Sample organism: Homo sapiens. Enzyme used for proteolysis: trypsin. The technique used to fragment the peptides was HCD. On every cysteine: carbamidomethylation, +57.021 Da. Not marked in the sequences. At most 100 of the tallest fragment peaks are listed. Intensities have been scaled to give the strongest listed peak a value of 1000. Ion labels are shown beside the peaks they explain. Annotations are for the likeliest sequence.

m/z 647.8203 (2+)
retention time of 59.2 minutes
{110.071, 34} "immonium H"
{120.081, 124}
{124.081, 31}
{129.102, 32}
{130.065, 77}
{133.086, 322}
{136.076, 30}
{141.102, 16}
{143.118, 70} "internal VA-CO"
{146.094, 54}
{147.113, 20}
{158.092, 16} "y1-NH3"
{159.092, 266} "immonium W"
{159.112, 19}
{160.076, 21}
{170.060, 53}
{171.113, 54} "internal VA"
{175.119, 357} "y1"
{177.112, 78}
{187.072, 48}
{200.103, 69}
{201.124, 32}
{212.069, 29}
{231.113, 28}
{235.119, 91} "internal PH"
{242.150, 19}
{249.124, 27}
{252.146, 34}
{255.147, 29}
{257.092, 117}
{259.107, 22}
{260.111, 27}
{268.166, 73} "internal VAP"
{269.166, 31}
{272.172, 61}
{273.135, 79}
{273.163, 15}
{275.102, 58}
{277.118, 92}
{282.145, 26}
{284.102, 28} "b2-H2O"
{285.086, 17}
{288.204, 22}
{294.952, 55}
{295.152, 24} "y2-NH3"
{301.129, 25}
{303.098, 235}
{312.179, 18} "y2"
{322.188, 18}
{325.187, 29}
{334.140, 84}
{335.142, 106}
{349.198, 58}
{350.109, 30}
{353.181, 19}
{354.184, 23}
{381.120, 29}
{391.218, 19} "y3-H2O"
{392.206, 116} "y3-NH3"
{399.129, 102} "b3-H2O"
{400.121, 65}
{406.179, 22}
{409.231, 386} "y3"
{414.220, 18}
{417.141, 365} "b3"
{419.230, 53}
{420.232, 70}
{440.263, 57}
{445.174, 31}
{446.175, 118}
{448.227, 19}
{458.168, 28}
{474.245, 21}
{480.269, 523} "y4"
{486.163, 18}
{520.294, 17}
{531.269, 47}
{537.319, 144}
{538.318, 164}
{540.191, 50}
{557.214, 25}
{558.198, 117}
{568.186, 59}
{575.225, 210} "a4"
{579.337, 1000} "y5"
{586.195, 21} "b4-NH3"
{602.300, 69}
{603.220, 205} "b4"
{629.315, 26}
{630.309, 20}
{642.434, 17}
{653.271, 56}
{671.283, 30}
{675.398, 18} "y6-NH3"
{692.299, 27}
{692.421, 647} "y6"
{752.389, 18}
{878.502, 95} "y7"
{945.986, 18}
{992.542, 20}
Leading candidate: WDN[Deamidated]WIVAPHR (very strong, 99%)
Mass error: +0.5 ppm; Cleavages seen: 7 of 9